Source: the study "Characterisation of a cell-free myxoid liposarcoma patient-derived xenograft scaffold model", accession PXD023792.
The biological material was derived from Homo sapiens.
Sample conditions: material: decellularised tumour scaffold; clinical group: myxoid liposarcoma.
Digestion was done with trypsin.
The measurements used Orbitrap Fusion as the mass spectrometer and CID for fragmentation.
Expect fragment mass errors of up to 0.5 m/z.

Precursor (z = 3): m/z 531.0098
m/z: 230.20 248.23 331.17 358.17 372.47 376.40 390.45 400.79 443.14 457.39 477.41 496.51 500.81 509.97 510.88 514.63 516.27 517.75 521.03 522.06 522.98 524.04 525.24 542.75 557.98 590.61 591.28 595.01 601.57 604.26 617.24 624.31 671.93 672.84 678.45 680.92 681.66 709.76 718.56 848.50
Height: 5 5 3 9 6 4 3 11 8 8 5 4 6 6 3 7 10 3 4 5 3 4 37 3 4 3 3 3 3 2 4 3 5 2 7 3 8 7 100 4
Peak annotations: 376.40 = y(1) +K[TMT6plex], 477.41 = y(2) +T, 591.28 = y(3) +N, 678.45 = y(4) +S, 848.50 = y(6) +GL, 400.79 = b(4)(2+), 457.39 = b(5)(2+) +L, 557.98 = b(7)(2+) +SN, 358.17 = y(1)-18, 525.24 = prec-18(3+)
First choice: [TMT6plex]-K[TMT6plex]GVGLSNTK[TMT6plex], 99%
Modifications: a TMT 6/10/11-plex tag on the N-terminus, a TMT 6/10/11-plex tag on K1 and a TMT 6/10/11-plex tag on K9 | Molecular formula: C62[13C]12H130N15[15N]3O19 | Calculated monoisotopic mass: 1590.0073 Da | Precursor error: +0.2 ppm | Explained intensity: 28% | Precursor neutral mass: 1590.008 Da